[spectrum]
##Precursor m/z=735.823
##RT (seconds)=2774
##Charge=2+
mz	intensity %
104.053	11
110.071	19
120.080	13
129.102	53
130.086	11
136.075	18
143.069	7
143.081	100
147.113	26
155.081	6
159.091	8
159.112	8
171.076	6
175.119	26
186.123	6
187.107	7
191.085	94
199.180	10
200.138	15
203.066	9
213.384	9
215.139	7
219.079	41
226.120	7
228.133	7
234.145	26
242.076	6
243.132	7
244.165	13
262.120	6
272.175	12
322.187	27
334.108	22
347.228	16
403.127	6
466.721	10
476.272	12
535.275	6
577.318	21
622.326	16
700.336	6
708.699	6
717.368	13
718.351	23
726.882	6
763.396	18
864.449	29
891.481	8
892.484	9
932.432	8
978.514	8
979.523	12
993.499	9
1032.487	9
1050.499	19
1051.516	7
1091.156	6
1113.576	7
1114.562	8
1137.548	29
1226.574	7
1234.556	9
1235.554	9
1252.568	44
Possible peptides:
- SMDSGETWTEISK | very high
PTMs: none
Intensity explained: 53%
Bonds covered: 11 of 12
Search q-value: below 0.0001
Neutral mass: 1469.631 Da
Identified fragments:
  104.053 immonium M
  129.102 y1-H2O+
  130.086 y1-NH3+
  147.113 y1+
  159.091 immonium W
  191.085 a2+
  203.066 internal DS
  215.139 internal EI-CO
  219.079 b2+
  234.145 y2+
  243.132 internal EI
  334.108 b3+
  347.228 y3+
  403.127 b4-H2O+
  476.272 y4+
  577.318 y5+
  763.396 y6+
  864.449 y7+
  993.499 y8+
  1032.487 y9-H2O+
  1050.499 y9+
  1137.548 y10+
  1234.556 y11-H2O+
  1235.554 y11-NH3+
  1252.568 y11+

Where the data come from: The specimen is from Maribacter sp. MAR_2009_72. Conditions of this sample: strain: MAR_2009_72 (DSM 29384); material: cells; medium: HaHa_100V with 0.3 g/L casamino acids; treatment: galactose; dose: 2 g/L; time: harvest at OD600 0.25. Digestion of the proteins employed trypsin. MS2 spectra: HCD, acquired on Q Exactive HF.